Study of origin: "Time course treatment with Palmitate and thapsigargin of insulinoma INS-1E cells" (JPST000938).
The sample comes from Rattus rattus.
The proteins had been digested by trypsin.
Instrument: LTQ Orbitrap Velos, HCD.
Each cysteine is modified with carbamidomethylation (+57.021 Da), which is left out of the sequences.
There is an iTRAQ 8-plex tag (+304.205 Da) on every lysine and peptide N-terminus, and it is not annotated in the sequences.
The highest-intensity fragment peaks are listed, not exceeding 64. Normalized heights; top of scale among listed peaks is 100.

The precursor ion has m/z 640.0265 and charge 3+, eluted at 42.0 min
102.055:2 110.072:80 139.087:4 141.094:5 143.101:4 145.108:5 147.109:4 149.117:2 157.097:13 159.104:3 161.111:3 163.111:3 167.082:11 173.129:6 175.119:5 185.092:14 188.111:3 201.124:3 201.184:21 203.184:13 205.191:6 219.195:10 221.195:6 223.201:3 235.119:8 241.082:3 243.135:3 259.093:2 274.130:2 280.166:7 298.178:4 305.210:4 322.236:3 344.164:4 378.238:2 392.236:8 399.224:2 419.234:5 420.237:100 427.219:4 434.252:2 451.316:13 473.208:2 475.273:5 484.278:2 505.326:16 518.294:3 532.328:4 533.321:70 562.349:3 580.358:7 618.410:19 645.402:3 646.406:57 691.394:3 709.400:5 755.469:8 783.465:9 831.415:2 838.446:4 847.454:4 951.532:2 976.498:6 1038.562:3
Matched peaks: 451.32 [y1 +K] | 580.36 [y2 +E] | 709.40 [y3 +E] | 838.45 [y4 +E] | 951.53 [y5 +L] | 1038.56 [y6 +S] | 420.24 [b1 +D] | 533.32 [b2 +L] | 646.41 [b3 +L] | 783.47 [b4 +H] | 392.24 [b4++] | 484.28 [b6++ +PS] | 562.35 [y2-H2O] | 691.39 [y3-H2O] | 475.27 [b6-H2O++] | 505.33 [a2] | 618.41 [a3] | 755.47 [a4] | 157.10 [int PS-CO] | 167.08 [int PS-H2O] | 173.13 [int SL-CO] | 185.09 [int PS] | 201.12 [int SL] | 235.12 [int HP] | 241.08 [int EE-H2O] | 243.14 [int LE] | 259.09 [int EE] | 280.17 [int PSL-H2O] | 298.18 [int PSL] | 427.22 [int PSLE] | 102.06 [E immonium] | 110.07 [H immonium] | 305.21 [cleaved tag]
Interpretation: DLLHPSLEEEK
Confidence: almost certain
Next best: nothing close
Modified residues: only the fixed ones
Calculated mass: 1917.0669 Da
Mass error: -4.8 ppm
Intensity explained: 77%
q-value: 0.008
Residues whose order the peaks leave open: none